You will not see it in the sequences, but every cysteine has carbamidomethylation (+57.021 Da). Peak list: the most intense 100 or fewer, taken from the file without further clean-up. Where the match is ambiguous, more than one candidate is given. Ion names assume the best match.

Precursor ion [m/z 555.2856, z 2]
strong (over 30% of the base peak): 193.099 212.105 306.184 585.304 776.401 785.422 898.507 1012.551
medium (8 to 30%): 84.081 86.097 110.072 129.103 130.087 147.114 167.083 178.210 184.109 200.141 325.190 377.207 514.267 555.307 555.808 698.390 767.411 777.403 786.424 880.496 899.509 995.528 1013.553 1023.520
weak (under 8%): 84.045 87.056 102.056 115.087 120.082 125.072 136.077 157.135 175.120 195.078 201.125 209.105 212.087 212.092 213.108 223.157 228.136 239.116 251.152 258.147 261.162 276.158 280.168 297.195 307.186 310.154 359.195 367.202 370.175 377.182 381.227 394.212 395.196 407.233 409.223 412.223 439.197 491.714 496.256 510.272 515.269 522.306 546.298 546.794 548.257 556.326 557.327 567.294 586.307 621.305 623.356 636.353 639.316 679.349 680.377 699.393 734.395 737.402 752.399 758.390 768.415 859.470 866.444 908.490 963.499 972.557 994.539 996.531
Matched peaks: 367.202 b(3) | 514.267 b(4) | 585.304 b(5) | 698.390 b(6) | 496.256 b(4)-H2O | 567.294 b(5)-H2O | 680.377 b(6)-H2O | 767.411 b(7)-H3PO4 | 880.496 b(8)-H3PO4 | 546.298 prec-H2O++ | 546.794 prec-NH3++ | 86.097 immonium L/I | 87.056 immonium N | 120.082 immonium F | 515.269 b(4) M+1 | 586.307 b(5) M+1 | 699.393 b(6) M+1 | 768.415 b(7)-H3PO4 M+1
Assignment: [Acetyl]-LPNFALS[Phospho]II
Reliability: very high
Modified residues: acetylation on the N-terminus and phosphorylation on S7
Monoisotopic mass: 1108.5570 Da
Mass error: -0.3 ppm
Share of listed intensity explained: 17%
Cleavages seen: 4 of 8
Observed mass: 1108.557 Da

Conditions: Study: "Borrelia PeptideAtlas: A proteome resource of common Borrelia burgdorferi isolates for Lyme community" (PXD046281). Sample from Borreliella burgdorferi.